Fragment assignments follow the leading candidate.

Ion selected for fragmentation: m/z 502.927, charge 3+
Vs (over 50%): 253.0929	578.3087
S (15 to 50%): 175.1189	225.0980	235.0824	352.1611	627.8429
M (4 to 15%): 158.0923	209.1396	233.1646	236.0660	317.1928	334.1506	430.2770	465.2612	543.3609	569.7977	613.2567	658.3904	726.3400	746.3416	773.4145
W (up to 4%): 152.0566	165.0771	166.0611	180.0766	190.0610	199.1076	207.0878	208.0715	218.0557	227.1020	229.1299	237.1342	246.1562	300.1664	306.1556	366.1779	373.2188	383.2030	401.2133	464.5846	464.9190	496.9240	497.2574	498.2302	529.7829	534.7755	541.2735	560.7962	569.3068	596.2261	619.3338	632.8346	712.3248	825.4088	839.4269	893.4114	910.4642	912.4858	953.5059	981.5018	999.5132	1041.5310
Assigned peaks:
y(1)-NH3: 158.0923
y(1): 175.1189
int. PE-CO: 199.1076
int. HV-CO: 209.1396
a(2): 225.0980
int. PE: 227.1020
y(2)-NH3: 229.1299
b(2)-H2O: 235.0824
int. HV: 237.1342
y(2): 246.1562
b(2): 253.0929
y(3)-NH3: 300.1664
y(3): 317.1928
b(3)-H2O: 334.1506
b(3): 352.1611
int. PER: 383.2030
y(4): 430.2770
y(12)^3+: 464.5846
y(12)^3+ 13C: 464.9190
y(8)^2+: 465.2612
p-H2O^3+: 496.9240
p-H2O^3+ 13C: 497.2574
int. PERD: 498.2302
y(9)^2+: 529.7829
y(5): 543.3609
y(10)-H2O^2+: 569.3068
y(10)-NH3^2+: 569.7977
y(10)^2+: 578.3087
int. PERDD: 613.2567
y(11)-NH3^2+: 619.3338
y(11)^2+: 627.8429
y(6): 658.3904
int. PERDDL: 726.3400
y(7): 773.4145
y(8)-NH3: 912.4858
y(9)-NH3: 1041.5310
Hits:
#1 DHVPERDDLIAAR (almost certain)
Modifications: none; Intensity explained: 83%; Bonds covered: 12 of 12; From protein: Amidase family protein (SPO2583, Q5LQB0); Residues: 97-109; Species: Ruegeria pomeroyi; Observed mass: 1505.759 Da; Stretches of unproven order: none

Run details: Organisms in this study: Alteromonas macleodii and Ruegeria pomeroyi DSS-3. Conditions of this sample: strain: DSS-3; material: cells; medium: glucose + acetate. The digest was prepared with trypsin. Mass spectrometer used: Orbitrap Fusion.